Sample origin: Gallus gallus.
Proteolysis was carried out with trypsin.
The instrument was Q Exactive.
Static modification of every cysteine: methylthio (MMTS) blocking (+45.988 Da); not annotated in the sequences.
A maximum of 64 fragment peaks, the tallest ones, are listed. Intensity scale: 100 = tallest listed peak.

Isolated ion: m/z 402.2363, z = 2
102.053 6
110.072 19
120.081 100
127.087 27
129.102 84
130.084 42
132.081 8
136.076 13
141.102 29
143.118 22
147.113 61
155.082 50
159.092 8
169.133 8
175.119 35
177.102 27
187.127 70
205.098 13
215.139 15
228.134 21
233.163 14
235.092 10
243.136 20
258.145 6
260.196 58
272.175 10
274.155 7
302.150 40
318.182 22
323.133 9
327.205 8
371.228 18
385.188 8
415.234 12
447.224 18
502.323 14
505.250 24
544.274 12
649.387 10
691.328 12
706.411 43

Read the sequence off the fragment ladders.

Precursor m/z = 402.2363, charge = 2+, neutral mass = 802.458 Da.

y series, reading in from the C-terminus, initial value water plus a proton (19.018):
y1 147.113: +128.095 = K
y2 260.196: +113.083 = L/I
y4 502.323: +242.127 = a gap (could be E + L/I, or K + N, in either order)
y5 649.387: +147.064 = F
y6 706.411: +57.024 = G
Intact peptide (MH+) less the final y ion: 97.05 = P

Start at 1.007 (a proton) and follow the b series from the N-terminus:
b2 155.082: +154.075 = a gap (could be G + P, in either order)
b3 302.150: +147.068 = F
b4 415.234: +113.084 = L/I
b5 544.274: +129.040 = E
Subtracting water and the last b ion from MH+: 241.18 = a gap (could be K + L/I, in either order)

PGFLELK is the matched peptide, and its calculated mass is 802.459 Da. The ladders do not distinguish L from I.

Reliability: 99%
Ions assigned:
  120.081 F immonium
  129.102 y1-H2O
  147.113 y1
  260.196 y2
  155.082 b2
  706.411 y6
  302.150 b3
  127.087 a2
  177.102 internal GF-CO
  318.182 internal GFL
  371.228 y3-H2O
  447.224 internal GFLE
  502.323 y4
  205.098 internal GF
  544.274 b5
  415.234 b4
  649.387 y5
  274.155 a3
  102.053 E immonium